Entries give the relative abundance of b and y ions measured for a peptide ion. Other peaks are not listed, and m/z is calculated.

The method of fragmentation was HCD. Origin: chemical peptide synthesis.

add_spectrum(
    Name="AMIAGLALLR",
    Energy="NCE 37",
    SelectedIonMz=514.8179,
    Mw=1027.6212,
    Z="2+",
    msms=[(175.119,18,"y1"),(203.085,50,"b2"),(288.203,4,"y2"),(316.169,11,"b3"),(401.287,6,"y3"),(444.228,1,"b5"),(472.324,16,"y4"),(585.408,9,"y5"),(642.430,68,"y6"),(713.467,100,"y7"),(826.551,46,"y8"),(957.591,1,"y9")]
)

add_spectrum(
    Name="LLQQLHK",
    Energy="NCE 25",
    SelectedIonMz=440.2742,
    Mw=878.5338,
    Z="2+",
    msms=[(147.113,14,"y1"),(227.175,32,"b2"),(284.172,15,"y2"),(327.190,16,"y5^2"),(355.234,6,"b3"),(383.732,42,"y6^2"),(397.256,9,"y3"),(483.293,4,"b4"),(525.314,18,"y4"),(596.377,4,"b5"),(653.373,100,"y5"),(733.436,8,"b6"),(766.457,31,"y6")]
)

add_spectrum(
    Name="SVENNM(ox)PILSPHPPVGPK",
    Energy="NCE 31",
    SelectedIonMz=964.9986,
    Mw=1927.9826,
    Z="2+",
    msms=[(187.108,8,"b2"),(244.166,3,"y2"),(301.187,15,"y3"),(316.150,3,"b3"),(430.193,3,"b4"),(497.308,12,"y5"),(544.236,13,"b5"),(594.361,100,"y6"),(619.866,4,"y12^2"),(691.272,17,"b6"),(693.384,4,"y13^2"),(731.420,15,"y7"),(807.427,4,"y15^2"),(828.473,32,"y8"),(871.948,3,"y16^2"),(915.505,37,"y9"),(1028.589,27,"y10"),(1141.673,4,"y11"),(1238.726,88,"y12"),(1335.636,3,"b12"),(1385.761,4,"y13")]
)